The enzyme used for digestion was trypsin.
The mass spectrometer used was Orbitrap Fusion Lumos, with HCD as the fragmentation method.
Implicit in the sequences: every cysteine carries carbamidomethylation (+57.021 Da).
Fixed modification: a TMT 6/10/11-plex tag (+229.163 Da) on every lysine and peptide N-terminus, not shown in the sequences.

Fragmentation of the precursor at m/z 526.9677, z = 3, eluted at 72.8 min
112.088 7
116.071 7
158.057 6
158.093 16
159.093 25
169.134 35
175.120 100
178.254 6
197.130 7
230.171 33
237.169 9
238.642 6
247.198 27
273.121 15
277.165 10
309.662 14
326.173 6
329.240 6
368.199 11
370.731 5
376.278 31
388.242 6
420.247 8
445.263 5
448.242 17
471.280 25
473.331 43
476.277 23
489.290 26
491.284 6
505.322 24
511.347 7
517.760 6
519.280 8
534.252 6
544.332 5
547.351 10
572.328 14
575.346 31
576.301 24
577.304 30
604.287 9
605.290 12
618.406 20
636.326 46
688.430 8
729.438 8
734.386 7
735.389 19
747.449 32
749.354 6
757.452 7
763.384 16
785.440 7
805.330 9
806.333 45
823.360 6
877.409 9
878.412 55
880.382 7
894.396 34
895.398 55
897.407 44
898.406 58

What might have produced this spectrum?
SATM(ox)PVEIEK (prob. 99%)

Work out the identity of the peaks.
[(376.28, "y1"), (505.32, "y2"), (618.41, "y3"), (747.45, "y4"), (388.24, "b2"), (489.29, "b3"), (636.33, "b4"), (729.44, "y4-H2O"), (471.28, "b3-H2O"), (572.33, "b4-CH4SO"), (230.17, "cleaved tag")]

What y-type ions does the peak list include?
y1, y2, y3 and y4.